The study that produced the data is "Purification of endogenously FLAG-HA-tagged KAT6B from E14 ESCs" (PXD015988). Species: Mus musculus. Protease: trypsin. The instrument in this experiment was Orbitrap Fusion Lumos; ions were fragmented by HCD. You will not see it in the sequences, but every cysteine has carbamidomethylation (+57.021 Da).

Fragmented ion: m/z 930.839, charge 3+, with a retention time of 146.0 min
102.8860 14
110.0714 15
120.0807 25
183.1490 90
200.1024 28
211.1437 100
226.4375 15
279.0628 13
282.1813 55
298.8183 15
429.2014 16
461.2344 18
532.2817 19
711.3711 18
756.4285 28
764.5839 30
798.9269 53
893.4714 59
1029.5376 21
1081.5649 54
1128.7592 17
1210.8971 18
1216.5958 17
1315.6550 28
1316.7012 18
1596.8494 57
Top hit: LPPLM(ox)AQNLSIPLAFACLLHLANEK
Probability: 60%
Alternatives: other [40%]
Observed mass: 2789.495 Da
Fragment assignments:
461.2344 → y4
711.3711 → y6
1596.8494 → y14
798.9269 → y14++
211.1437 → b2
1081.5649 → b10
183.1490 → a2
200.1024 → AQ internal
282.1813 → PLA internal
110.0714 → Imm-H
120.0807 → Imm-F